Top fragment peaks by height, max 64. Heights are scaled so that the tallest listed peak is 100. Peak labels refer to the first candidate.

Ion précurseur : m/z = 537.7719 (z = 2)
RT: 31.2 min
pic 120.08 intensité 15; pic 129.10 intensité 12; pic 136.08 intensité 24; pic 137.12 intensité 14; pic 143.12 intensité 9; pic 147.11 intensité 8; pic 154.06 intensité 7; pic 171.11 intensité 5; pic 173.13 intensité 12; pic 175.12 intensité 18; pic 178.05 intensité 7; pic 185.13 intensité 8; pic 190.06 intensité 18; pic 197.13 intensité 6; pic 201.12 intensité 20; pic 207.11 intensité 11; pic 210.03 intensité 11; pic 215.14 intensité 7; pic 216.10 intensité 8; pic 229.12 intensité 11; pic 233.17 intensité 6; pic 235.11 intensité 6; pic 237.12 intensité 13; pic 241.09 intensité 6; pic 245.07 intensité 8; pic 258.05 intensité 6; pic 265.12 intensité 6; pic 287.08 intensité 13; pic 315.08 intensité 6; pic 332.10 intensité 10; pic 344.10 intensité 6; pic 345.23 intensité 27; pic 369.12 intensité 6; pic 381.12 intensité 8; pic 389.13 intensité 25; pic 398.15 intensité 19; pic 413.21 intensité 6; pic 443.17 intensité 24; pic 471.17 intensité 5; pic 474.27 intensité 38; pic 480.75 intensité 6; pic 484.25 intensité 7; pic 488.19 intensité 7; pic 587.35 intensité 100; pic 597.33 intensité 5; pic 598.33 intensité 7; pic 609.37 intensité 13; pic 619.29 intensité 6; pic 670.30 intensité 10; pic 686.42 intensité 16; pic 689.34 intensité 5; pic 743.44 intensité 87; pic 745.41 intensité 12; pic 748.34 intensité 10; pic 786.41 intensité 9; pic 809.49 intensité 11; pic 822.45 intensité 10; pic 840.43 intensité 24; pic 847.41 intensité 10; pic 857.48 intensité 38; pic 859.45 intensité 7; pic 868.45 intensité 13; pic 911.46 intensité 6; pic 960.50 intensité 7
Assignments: y1 (175.12); y3 (345.23); y4 (474.27); y5 (587.35); y6 (686.42); y7 (743.44); y8 (857.48); b2 (332.10); b3 (389.13); b4 (488.19); b2-NH3 (315.08); b4-NH3 (471.17); a1 (190.06); int. GI-CO (143.12); int. GI (171.11)
Call: [Carbamidomethyl]-C[Carbamidomethyl]NGVLEGIR
Match confidence: 0.90
Other contenders: -
Formula: C43H75N15O15S
Intensity explained: 45%
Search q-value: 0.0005
Measured neutral mass: 1073.529 Da

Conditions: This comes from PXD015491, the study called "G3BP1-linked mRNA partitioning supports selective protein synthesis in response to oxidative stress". The sample under study is from Homo sapiens. Sample conditions: strain: PC-3; material: cells; extract: streptavidin pull-down of APEX-biotinylated proteins; silac mix: light empty-vector APEX control and heavy APEX-G3BP1. The peptides result from digestion with trypsin. Tandem mass spectra were obtained on Orbitrap Fusion Lumos by means of HCD fragmentation.